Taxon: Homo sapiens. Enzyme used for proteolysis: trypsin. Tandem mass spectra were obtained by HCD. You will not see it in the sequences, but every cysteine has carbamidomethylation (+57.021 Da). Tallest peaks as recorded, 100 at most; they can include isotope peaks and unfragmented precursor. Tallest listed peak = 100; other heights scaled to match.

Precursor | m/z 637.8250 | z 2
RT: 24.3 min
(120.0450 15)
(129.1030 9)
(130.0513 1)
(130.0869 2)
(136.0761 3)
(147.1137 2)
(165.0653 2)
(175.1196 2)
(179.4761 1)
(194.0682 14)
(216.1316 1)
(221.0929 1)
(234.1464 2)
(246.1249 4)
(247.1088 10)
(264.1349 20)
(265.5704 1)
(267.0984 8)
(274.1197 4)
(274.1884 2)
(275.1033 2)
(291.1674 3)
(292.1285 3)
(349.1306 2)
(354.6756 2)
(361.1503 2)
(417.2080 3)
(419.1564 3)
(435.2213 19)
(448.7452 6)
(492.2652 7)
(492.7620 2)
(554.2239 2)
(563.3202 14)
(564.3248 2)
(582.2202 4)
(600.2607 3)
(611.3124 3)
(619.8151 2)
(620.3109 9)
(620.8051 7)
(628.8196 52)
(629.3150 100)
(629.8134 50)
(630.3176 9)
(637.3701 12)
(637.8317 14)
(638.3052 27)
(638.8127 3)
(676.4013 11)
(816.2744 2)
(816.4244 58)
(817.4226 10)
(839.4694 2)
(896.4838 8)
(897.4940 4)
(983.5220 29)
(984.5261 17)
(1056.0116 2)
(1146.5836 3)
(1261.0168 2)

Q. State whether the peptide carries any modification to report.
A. No reportable modification.

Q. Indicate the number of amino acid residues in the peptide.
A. 12 residues.

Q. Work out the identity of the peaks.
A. y(1) +K (147.1137); y(2) +S (234.1464); y(3) +G (291.1674); y(5) +GS (435.2213); y(6) +K (563.3202); y(7) +L (676.4013); y(8) +Y (839.4694); y(9) +G (896.4838); y(9)(2+) (448.7452); y(10) +S (983.5220); y(10)(2+) (492.2652); y(11) +Y (1146.5836); b(2) +QY (292.1285); y(1)-H2O (129.1030); y(1)-NH3 (130.0869); y(2)-H2O (216.1316); y(5)-H2O (417.2080); b(2)-H2O (274.1197); b(2)-NH3 (275.1033); b(3)-H2O (361.1503); b(4)-NH3 (419.1564); b(5)-NH3 (582.2202); a(2) (264.1349); parent-H2O(2+) (628.8196); parent-NH3(2+) (629.3150); GY internal (221.0929); imm(Y) (136.0761); y(10)(2+) iso1 (492.7620); y(6) iso1 (564.3248); parent-NH3(2+) iso1 (629.8134); parent-NH3(2+) iso2 (630.3176); y(9) iso1 (897.4940); y(10) iso1 (984.5261)

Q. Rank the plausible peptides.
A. QYSGYLKGSGSK
ID confidence: high
Other possibilities: none close

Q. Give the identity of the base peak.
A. m/z 629.3150 is due to parent-NH3(2+), that is, the whole peptide after loss of ammonia.

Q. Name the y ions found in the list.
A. y1, y2, y3, y5, y6, y7, y8, y9, y10 and y11.

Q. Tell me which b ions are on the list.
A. b2.

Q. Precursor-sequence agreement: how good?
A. The theoretical m/z is 637.8224, which gives an error of +4.1 ppm.